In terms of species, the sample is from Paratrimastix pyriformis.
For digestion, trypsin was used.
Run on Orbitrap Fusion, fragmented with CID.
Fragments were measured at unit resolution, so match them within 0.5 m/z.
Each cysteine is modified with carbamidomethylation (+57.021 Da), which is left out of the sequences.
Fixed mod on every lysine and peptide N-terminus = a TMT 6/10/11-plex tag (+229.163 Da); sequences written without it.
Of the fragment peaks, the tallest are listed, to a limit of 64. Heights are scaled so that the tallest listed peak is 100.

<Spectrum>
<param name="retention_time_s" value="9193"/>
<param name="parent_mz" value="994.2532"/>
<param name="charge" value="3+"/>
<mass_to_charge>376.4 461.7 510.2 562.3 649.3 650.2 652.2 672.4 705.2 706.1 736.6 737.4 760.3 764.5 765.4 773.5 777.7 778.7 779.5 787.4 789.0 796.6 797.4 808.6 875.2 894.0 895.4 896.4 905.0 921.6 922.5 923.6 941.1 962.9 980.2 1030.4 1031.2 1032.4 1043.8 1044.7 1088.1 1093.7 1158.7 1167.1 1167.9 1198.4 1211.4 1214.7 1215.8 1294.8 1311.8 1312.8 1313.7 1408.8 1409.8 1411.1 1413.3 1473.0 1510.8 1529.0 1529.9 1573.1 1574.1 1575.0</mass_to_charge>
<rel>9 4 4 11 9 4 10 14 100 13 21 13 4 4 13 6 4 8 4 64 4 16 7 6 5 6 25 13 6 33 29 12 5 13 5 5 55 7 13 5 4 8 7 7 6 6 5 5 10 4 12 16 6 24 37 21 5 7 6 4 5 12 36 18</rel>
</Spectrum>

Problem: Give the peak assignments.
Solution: y1 (376.4); y2 (562.3); y3 (649.3); y4 (796.6); y5 (895.4); y9 (1311.8); y10 (1408.8); y10++ (705.2); b5 (808.6); b6 (921.6); b10++ (672.4); b11++ (736.6); b12 (1573.1); b12++ (787.4); b17++ (1043.8); y3 13C (650.2); y4 13C (797.4); y5 13C (896.4)

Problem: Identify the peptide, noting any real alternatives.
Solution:
1. RLPVILPPVQETPPGYVVFSWK - 99%

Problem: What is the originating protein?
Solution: AMP-activated protein kinase glycogen-binding domain-containing protein (PAPYR_6562, A0ABQ8UGH8), residues 150 to 171.